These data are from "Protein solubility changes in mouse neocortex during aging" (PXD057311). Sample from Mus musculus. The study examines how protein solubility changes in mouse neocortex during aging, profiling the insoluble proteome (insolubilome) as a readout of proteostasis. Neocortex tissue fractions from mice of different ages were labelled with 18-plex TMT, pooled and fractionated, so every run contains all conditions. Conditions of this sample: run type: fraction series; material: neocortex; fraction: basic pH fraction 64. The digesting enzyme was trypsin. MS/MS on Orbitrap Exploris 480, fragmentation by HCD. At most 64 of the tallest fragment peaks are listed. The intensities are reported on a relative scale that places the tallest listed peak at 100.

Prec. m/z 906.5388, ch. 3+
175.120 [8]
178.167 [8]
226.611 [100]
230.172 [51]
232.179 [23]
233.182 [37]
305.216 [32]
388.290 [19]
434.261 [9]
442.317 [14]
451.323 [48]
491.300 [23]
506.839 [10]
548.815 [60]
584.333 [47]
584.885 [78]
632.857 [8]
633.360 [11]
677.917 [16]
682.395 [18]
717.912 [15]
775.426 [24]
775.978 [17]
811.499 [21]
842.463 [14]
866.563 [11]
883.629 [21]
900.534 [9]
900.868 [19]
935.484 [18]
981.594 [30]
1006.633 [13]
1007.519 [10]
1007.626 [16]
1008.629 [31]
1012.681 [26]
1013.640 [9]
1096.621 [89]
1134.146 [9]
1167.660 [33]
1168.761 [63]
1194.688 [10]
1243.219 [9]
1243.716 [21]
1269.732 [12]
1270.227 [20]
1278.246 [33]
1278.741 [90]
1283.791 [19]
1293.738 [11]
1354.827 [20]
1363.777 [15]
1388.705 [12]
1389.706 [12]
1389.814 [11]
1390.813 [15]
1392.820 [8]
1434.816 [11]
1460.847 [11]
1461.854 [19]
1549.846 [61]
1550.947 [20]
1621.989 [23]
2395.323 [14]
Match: [+304.2071]-EK[+304.2071]DDAPVADGVEK[+304.2071]K[+304.2071]
Match probability: 99%
Elemental formula: C95[13C]28H205N21[15N]8O37
Calculated monoisotopic mass: 2716.5753 Da
Bonds covered: 12 of 13
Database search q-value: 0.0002
Organism: Mus musculus
Neutral mass: 2716.595 Da
Residues the ladder does not order: G10-V11
Assigned peaks: 451.323 [y1], 883.629 [y2], 442.317 [y2(2+)], 506.839 [y3(2+)], 1168.761 [y5], 584.885 [y5(2+)], 1283.791 [y6], 1354.827 [y7], 677.917 [y7(2+)], 1550.947 [y9], 775.978 [y9(2+)], 1621.989 [y10], 811.499 [y10(2+)], 434.261 [b1], 866.563 [b2], 981.594 [b3], 491.300 [b3(2+)], 1096.621 [b4], 548.815 [b4(2+)], 1167.660 [b5], 584.333 [b5(2+)], 632.857 [b6(2+)], 1363.777 [b7], 682.395 [b7(2+)], 1434.816 [b8], 717.912 [b8(2+)], 1549.846 [b9], 775.426 [b9(2+)], 1134.146 [b13(2+)], 900.534 [precursor-18(3+)], 900.868 [precursor-17(3+)], 305.216 [tag ion], 633.360 [b6(2+) M+1]